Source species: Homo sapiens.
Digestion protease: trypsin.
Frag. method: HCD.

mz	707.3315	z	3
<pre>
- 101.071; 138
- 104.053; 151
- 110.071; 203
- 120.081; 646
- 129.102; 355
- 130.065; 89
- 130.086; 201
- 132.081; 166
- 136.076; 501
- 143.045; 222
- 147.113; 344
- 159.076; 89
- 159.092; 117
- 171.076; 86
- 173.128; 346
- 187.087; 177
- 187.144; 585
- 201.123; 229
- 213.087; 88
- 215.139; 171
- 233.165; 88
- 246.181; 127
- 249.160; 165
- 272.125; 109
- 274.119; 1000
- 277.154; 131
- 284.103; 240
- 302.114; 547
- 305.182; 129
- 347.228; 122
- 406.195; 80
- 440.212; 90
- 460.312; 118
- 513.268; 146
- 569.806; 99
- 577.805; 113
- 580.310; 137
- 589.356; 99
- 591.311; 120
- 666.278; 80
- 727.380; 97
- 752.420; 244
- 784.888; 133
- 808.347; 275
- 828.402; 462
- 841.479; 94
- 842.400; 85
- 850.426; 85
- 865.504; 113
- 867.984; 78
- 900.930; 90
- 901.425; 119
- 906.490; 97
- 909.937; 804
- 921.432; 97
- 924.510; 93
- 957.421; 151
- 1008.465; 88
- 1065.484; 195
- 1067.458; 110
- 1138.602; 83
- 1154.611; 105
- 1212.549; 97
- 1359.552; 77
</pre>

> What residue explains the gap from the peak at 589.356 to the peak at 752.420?
Observed difference: 163.064. Matching residue: tyrosine (Y). Residue mass: 163.063.

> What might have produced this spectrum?
DWYSGRSDAGC(cam)LYELTVK (99%)

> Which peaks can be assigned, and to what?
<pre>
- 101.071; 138 n/a
- 104.053; 151 n/a
- 110.071; 203 n/a
- 120.081; 646 n/a
- 129.102; 355 y1-H2O
- 130.065; 89 n/a
- 130.086; 201 y1-NH3
- 132.081; 166 n/a
- 136.076; 501 Y immonium
- 143.045; 222 n/a
- 147.113; 344 y1
- 159.076; 89 n/a
- 159.092; 117 W immonium
- 171.076; 86 n/a
- 173.128; 346 int TV-CO
- 187.087; 177 n/a
- 187.144; 585 int LT-CO
- 201.123; 229 int TV
- 213.087; 88 n/a
- 215.139; 171 int LT
- 233.165; 88 n/a
- 246.181; 127 y2
- 249.160; 165 int LY-CO
- 272.125; 109 n/a
- 274.119; 1000 a2
- 277.154; 131 int LY
- 284.103; 240 b2-H2O
- 302.114; 547 b2
- 305.182; 129 n/a
- 347.228; 122 y3
- 406.195; 80 int LYE
- 440.212; 90 n/a
- 460.312; 118 y4
- 513.268; 146 y8^2
- 569.806; 99 n/a
- 577.805; 113 n/a
- 580.310; 137 n/a
- 589.356; 99 y5
- 591.311; 120 n/a
- 666.278; 80 n/a
- 727.380; 97 n/a
- 752.420; 244 y6
- 784.888; 133 y14^2
- 808.347; 275 n/a
- 828.402; 462 y15^2
- 841.479; 94 n/a
- 842.400; 85 n/a
- 850.426; 85 n/a
- 865.504; 113 y7
- 867.984; 78 n/a
- 900.930; 90 y16-H2O^2
- 901.425; 119 y16-NH3^2
- 906.490; 97 n/a
- 909.937; 804 y16^2
- 921.432; 97 n/a
- 924.510; 93 n/a
- 957.421; 151 n/a
- 1008.465; 88 n/a
- 1065.484; 195 n/a
- 1067.458; 110 n/a
- 1138.602; 83 n/a
- 1154.611; 105 n/a
- 1212.549; 97 n/a
- 1359.552; 77 n/a
</pre>

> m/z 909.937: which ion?
The signal at m/z 909.937 is annotated y16^2: the last 16 residues (YSGRSDAGCLYELTVK), charge 2+.

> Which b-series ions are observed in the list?
b2.